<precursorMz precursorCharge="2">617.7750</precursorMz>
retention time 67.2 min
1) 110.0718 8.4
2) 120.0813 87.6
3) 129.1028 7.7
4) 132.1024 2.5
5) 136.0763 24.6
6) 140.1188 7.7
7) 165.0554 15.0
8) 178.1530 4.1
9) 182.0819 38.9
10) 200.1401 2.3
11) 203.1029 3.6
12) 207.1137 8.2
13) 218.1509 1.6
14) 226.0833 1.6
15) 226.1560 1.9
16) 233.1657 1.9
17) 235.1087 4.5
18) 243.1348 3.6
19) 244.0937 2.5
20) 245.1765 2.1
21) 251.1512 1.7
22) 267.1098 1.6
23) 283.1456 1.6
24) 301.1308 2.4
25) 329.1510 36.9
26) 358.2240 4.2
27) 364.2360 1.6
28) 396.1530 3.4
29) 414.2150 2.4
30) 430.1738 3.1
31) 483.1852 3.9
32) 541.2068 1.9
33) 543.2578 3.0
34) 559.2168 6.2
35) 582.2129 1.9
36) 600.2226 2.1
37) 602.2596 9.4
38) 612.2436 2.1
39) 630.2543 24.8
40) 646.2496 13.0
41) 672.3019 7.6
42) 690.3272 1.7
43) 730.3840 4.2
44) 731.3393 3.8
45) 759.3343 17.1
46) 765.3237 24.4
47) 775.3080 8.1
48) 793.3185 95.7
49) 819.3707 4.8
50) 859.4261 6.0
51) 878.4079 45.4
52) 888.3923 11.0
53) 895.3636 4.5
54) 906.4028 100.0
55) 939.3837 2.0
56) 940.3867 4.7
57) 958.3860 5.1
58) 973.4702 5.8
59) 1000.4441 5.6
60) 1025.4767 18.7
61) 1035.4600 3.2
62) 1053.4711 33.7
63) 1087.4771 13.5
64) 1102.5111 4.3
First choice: FSEEHYIFY, probability 0.98
Monoisotopic mass: 1233.5342 Da
Precursor error: +1.0 ppm
Cleavages seen: 6 of 8
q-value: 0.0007
Protein's organism: Homo sapiens
Ion assignments: 110.0718 immonium H, 120.0813 immonium F, 136.0763 immonium Y, 182.0819 y1, 207.1137 a2, 235.1087 b2, 267.1098 int(EH), 301.1308 int(HY), 329.1510 y2, 396.1530 int(EEH), 414.2150 int(HYI), 430.1738 int(EHY), 483.1852 int(SEEH), 543.2578 int(EHYI), 559.2168 int(EEHY), 602.2596 a5, 612.2436 b5-H2O, 630.2543 b5, 765.3237 a6, 775.3080 b6-H2O, 793.3185 b6, 878.4079 a7, 888.3923 b7-H2O, 906.4028 b7, 1000.4441 y7, 1025.4767 a8, 1035.4600 b8-H2O, 1053.4711 b8, 1087.4771 y8

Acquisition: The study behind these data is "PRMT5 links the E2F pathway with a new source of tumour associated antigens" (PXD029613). Sample organism: Homo sapiens. HLA class I complexes immunoprecipitated with W6/32 antibody, eluted with acetic acid, peptides separated on ProSwift RP-1S into two pooled fractions (even/odd), label-free, Orbitrap Fusion Lumos. Experimental condition: strain: HCT116; material: colon cancer cells. Prep note: protease digestion skipped. Instrument = Orbitrap Fusion Lumos.